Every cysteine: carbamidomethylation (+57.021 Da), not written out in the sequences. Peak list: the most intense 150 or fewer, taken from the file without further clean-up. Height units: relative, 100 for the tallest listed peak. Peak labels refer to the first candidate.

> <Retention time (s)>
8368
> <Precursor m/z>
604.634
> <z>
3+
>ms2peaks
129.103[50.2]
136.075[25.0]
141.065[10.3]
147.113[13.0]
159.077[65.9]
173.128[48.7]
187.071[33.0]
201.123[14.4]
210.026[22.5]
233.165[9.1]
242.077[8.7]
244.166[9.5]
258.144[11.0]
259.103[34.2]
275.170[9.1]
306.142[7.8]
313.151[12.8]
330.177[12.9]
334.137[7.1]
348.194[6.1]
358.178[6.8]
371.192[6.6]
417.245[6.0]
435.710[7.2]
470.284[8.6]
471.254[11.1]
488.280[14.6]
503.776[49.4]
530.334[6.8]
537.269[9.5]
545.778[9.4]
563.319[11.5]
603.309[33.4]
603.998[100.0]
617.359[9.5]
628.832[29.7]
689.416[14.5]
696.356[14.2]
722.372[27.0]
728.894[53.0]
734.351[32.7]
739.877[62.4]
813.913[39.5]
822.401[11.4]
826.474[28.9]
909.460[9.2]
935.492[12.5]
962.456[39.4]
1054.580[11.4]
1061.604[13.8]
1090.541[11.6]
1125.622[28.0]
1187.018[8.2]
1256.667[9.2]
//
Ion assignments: 147.113 -> y1 +K, 275.170 -> y2 +Q, 488.280 -> y4 +NV, 734.351 -> y6 +MD, 962.456 -> y8 +DL, 1090.541 -> y9 +K, 545.778 -> y9 2+, 696.356 -> y12 2+ +TSI, 739.877 -> y13 2+ +S, 187.071 -> b2 +DA, 334.137 -> b3 +F, 129.103 -> y1-H2O, 258.144 -> y2-NH3, 471.254 -> y4-NH3, 537.269 -> y9-NH3 2+, 159.077 -> a2, 306.142 -> a3
Leading candidate: DAFSTSIKDLMDNVQK, probability 99%
Modifications: none
Elemental formula: C77H126N20O28S
Intensity explained: 35%
Taxon: Caenorhabditis elegans
Neutral mass: 1810.880 Da
Stretches of unproven order: D1-A2, T5-I7, D9-L10, M11-D12, N13-V14

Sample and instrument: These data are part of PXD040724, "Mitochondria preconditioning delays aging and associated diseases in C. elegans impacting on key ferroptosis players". Organism: Caenorhabditis elegans. The peptides result from digestion with trypsin. Measured on Q Exactive.